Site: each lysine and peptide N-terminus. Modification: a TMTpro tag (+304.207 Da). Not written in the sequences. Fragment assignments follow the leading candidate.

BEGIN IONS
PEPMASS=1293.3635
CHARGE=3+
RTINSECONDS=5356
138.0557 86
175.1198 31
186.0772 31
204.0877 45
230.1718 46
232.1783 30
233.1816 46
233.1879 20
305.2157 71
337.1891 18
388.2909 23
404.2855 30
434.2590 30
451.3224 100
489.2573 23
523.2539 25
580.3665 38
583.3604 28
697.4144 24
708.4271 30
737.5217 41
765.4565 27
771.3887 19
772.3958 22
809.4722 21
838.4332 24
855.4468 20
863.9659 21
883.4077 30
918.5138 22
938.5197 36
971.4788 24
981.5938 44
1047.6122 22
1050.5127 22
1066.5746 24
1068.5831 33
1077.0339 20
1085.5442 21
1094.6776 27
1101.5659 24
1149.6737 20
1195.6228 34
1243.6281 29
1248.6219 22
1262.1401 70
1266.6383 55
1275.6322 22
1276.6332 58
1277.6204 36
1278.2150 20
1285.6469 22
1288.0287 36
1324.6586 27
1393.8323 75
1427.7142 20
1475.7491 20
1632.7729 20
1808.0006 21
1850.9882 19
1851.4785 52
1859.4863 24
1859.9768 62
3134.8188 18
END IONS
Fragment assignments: 451.3224 [y1 +K], 580.3665 [y2 +E], 708.4271 [y3 +Q], 809.4722 [y4 +T], 938.5197 [y5 +E], 1066.5746 [y6 +Q], 1195.6228 [y7 +E], 1324.6586 [y8 +E], 1243.6281 [y16++], 737.5217 [b1 +K], 981.5938 [b3 +ED], 1094.6776 [b4 +I], 583.3604 [b5++ +A], 305.2157 [whole tag]
Sequence: KEDIAINGEVEGKEEEEQETQEK
Match confidence: very strong
Alternative assignments: none in contention
Modifications: only the fixed ones
Calculated monoisotopic mass: 3877.0587 Da
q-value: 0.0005
Protein match: Neurofilament medium polypeptide (Nefm, P08553)
Position in protein: 729-751
Species: Mus musculus
Measured neutral mass: 3877.069 Da

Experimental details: Sample organism: Mus musculus. Sample details: run type: fraction series; material: hippocampus; fraction: 27. For digestion, trypsin was used. Fragmentation: HCD; instrument: Orbitrap Exploris 480.